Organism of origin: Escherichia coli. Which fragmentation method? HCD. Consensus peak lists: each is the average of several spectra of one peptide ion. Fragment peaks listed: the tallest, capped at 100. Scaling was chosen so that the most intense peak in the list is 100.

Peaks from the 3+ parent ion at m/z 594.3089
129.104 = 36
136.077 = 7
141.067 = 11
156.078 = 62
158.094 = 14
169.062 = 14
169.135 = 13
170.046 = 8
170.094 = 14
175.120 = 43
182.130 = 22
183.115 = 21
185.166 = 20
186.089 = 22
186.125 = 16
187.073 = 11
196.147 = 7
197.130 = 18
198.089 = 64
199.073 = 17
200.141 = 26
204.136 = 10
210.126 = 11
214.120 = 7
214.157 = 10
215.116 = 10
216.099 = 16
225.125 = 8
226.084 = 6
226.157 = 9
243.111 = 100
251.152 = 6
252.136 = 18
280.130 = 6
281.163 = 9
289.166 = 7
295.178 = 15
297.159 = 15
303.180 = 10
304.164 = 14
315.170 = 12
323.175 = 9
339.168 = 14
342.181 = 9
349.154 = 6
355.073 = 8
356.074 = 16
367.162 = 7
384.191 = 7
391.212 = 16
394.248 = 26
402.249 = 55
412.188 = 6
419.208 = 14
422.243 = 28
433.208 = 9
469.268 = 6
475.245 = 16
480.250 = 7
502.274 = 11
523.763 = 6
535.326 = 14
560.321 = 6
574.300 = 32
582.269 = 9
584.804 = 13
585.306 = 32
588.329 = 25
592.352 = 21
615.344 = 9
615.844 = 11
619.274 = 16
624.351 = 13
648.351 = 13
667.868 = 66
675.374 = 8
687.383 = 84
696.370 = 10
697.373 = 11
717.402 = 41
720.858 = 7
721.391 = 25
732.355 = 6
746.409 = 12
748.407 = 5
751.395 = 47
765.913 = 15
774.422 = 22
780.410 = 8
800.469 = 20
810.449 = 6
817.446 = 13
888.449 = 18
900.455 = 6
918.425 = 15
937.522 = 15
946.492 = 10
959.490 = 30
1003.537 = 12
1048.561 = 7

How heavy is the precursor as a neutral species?
1779.905 Da = 3 × (m/z − 1.00728).

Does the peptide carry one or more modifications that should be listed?
Yes, the peptide is modified: a diglycine remnant of ubiquitin on S4.

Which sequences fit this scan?
ANVS[+114.0429]QVMHIIGDVAGR (confident, 99%)

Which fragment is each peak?
158.094 is a2; 169.062 is b2-NH3; 175.120 is y1; 186.089 is b2; 215.116 is y2-NH3; 303.180 is y3; 402.249 is y4; 469.268 is y9^2; 574.300 is y6; 648.351 is y12^2; 687.383 is y7; 800.469 is y8; 937.522 is y9

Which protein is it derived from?
Ribose-phosphate pyrophosphokinase (prs, P0A717), residues 199 to 214.

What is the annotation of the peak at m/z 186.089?
The identity of the m/z 186.089 peak is b2: the first 2 residues (AN), charge 1+.